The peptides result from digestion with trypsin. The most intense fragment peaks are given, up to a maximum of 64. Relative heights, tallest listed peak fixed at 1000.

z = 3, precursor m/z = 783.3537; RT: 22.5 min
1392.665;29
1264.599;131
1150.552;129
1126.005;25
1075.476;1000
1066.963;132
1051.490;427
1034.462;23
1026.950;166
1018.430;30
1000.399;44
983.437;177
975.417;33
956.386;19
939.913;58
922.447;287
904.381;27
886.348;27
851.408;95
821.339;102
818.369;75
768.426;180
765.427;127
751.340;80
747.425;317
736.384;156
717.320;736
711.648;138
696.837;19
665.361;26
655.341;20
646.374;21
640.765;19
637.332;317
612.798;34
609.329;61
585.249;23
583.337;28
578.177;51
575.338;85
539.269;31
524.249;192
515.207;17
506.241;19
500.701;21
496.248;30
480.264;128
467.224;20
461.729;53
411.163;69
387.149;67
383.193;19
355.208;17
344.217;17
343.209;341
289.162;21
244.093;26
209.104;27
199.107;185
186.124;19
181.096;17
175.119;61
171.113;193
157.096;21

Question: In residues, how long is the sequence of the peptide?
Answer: It contains 21 residues.

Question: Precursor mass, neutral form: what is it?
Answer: 2347.039 Da, i.e. (m/z − 1.00728) × 3.

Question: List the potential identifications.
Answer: PTPSSDQNEQNVEADQQHPAR (very strong)

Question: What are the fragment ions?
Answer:
* 1075.476 = y19++
* 717.320 = y19+++
* 1051.490 = y9
* 343.209 = y3
* 922.447 = y8
* 171.113 = a2
* 199.107 = b2
* 983.437 = y17++
* 1026.950 = y18++
* 736.384 = y6
* 1066.963 = y19-NH3++
* 1264.599 = y11
* 1150.552 = y10
* 480.264 = y4
* 851.408 = y7
* 818.369 = y14++
* 387.149 = internal-PSSD
* 175.119 = y1
* 939.913 = y16++
* 461.729 = y8++
* 1018.430 = y18-NH3++
* 1392.665 = y12
* 244.093 = internal-DQ
* 1126.005 = y20++
* 1034.462 = y9-NH3
* 585.249 = b6
* 383.193 = b4
* 956.386 = b9
* 696.837 = y12++
* 515.207 = internal-PSSDQ
* 181.096 = b2-H2O